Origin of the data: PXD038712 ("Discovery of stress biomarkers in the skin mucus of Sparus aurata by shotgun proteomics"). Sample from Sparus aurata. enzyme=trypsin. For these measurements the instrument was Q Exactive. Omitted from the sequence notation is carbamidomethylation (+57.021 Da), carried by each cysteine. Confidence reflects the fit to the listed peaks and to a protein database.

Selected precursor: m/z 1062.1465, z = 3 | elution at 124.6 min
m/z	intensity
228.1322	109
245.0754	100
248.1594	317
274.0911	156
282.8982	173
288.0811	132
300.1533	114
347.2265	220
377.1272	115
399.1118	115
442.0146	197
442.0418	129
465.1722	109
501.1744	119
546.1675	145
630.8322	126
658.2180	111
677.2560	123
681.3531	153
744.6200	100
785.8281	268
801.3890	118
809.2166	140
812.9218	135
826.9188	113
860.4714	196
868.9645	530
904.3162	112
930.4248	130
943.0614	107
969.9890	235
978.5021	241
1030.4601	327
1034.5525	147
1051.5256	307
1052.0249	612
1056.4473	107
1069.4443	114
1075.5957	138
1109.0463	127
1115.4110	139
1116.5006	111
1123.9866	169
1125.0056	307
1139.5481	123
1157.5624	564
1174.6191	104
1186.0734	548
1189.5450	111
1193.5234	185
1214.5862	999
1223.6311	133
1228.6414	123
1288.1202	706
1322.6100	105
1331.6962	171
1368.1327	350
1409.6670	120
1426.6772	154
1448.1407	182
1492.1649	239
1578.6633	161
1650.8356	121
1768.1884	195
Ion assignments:
y12^2	630.83
y13^2 +T	681.35
y16^2 +LYV	868.96
y18^2 +SD	969.99
y19^2 +Y	1051.53
y20^2 +D	1109.05
y21^2 +P	1157.56
y22^2 +G	1186.07
y23^2 +G	1214.59
y24^2 +F	1288.12
y25^2 +C	1368.13
y26^2 +C	1448.14
int(GLG)	228.13
y19^2 iso1	1052.02
Matches: {"TTSCCFGGPDYSDLYVTSASLGLGQSERR": "90%"}
PTMs: only the fixed ones
Mass error: -1.9 ppm
Matched intensity: 42%
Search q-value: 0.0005
Protein match: Regucalcin (RGN, A0A671YSJ5)
Location: 247-275
Order not fixed by the main ion series: T1-S3, S12-D13, L14-V16, S18-R29